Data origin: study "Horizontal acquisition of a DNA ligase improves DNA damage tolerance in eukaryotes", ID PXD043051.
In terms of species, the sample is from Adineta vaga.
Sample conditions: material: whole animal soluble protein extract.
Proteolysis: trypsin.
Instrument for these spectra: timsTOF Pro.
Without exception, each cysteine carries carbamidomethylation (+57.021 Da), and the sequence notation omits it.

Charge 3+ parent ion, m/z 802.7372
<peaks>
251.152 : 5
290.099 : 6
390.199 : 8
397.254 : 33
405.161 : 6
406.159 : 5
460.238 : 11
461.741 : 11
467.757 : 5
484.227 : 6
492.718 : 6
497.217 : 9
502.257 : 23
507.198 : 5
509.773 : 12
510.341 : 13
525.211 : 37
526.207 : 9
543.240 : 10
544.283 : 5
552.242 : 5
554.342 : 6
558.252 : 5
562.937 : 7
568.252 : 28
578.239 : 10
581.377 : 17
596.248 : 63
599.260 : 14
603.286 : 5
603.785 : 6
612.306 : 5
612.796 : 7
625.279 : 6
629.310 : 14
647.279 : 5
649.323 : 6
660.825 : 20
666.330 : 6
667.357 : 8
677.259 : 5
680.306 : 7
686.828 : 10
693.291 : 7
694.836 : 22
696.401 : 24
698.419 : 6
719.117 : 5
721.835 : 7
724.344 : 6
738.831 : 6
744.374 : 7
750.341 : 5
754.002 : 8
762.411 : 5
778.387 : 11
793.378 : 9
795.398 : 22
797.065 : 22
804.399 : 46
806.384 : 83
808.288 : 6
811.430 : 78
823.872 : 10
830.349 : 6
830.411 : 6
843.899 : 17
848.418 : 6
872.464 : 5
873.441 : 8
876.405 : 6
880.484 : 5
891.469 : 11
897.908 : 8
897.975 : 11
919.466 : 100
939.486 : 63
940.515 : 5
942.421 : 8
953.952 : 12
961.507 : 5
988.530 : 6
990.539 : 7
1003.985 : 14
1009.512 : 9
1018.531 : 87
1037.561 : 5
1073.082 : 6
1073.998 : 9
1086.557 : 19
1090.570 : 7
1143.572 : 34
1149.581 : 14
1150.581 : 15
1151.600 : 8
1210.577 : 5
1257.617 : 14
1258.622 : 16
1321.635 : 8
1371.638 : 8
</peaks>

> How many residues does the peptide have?
Length: 21 residues.

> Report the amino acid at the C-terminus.
That is lysine (K).

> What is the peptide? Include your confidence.
1. [-17.0265]-QFEHAPLLVMNGFQDDAIHIK (0.99)

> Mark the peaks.
internal IH = 251.15 | y(3) = 397.25 | b(8)^2 = 460.24 | y(8)-NH3^2 = 461.74 | a(4) = 497.22 | b(4)-H2O = 507.20 | b(9)^2 = 509.77 | y(4) = 510.34 | b(4) = 525.21 | a(5) = 568.25 | b(5)-H2O = 578.24 | y(5) = 581.38 | b(5) = 596.25 | y(11)^2 = 629.31 | b(12)^2 = 660.83 | b(6) = 693.29 | y(12)^2 = 694.84 | y(6) = 696.40 | y(13)^2 = 744.37 | a(7) = 778.39 | precursor-NH3^3 = 797.07 | b(7) = 806.38 | y(7) = 811.43 | a(8) = 891.47 | b(8) = 919.47 | y(8) = 939.49 | a(9) = 990.54 | b(9) = 1018.53 | b(19)^2 = 1074.00 | y(9) = 1086.56 | y(10) = 1143.57 | b(10) = 1149.58 | b(10) M+1 = 1150.58 | y(11) = 1257.62 | y(11) M+1 = 1258.62 | y(12)-NH3 = 1371.64

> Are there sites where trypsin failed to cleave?
None present.